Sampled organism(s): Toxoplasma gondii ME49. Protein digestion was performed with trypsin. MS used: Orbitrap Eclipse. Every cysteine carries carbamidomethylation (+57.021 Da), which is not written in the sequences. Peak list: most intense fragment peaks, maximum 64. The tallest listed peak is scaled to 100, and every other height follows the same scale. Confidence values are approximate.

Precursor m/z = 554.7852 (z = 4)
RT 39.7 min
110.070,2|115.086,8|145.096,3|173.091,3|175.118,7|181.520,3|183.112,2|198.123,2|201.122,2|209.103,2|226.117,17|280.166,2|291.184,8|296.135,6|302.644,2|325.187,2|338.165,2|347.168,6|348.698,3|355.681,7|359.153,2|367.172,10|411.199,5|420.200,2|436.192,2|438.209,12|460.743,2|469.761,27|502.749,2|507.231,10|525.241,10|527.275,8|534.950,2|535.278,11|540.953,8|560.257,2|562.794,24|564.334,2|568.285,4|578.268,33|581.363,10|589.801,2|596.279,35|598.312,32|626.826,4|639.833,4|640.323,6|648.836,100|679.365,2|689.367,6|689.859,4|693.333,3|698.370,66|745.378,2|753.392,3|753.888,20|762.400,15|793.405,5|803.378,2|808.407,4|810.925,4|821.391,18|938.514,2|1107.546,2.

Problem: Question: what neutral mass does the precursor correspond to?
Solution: Neutral mass = 4 × (m/z − 1.00728) = 2215.112 Da.

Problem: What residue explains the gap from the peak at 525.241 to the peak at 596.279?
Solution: Observed difference: 71.038. Matching residue: alanine (A). Residue mass: 71.037.

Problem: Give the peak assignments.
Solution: y1 at 175.118, y4 at 581.363, y4^2 at 291.184, y5^2 at 348.698, y7 at 938.514, y7^2 at 469.761, y8^2 at 527.275, y9^2 at 562.794, y10^2 at 598.312, y11^2 at 648.836, y12^2 at 698.370, y13^2 at 762.400, y14^2 at 810.925, y14^3 at 540.953, b3 at 296.135, b4 at 367.172, b5 at 438.209, b6 at 525.241, b7 at 596.279, b8 at 693.333, b8^2 at 347.168, b9 at 821.391, b9^2 at 411.199, y4-NH3 at 564.334, y5-NH3 at 679.365, y6-NH3 at 808.407, y9-NH3 at 1107.546, y10-NH3^2 at 589.801, y11-H2O^2 at 639.833, y11-NH3^2 at 640.323, y12-H2O^2 at 689.367, y12-NH3^2 at 689.859, y13-H2O^2 at 753.392, y13-NH3^2 at 753.888, b5-H2O at 420.200, b6-H2O at 507.231, b7-H2O at 578.268, b8-H2O^2 at 338.165, b9-H2O at 803.378, a7 at 568.285, int TA-CO at 145.096, int TA at 173.091, int VT-H2O at 183.112, int PQ-CO at 198.123, int VT at 201.122, int HA at 209.103, int PQ at 226.117, int PQV at 325.187, int TAAD at 359.153, immonium H at 110.070

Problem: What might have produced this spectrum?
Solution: ASHAASAPQVTAADIEDLHRR - 99%

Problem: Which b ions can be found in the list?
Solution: b3, b4, b5, b6, b7, b8 and b9.

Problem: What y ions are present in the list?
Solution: y1, y4, y5, y7, y8, y9, y10, y11, y12, y13 and y14.

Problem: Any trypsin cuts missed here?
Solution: Yes, 1: after R20.

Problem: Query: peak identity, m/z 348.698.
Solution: Peak at m/z 348.698, assigned y5^2: the last 5 residues (DLHRR), charge 2+.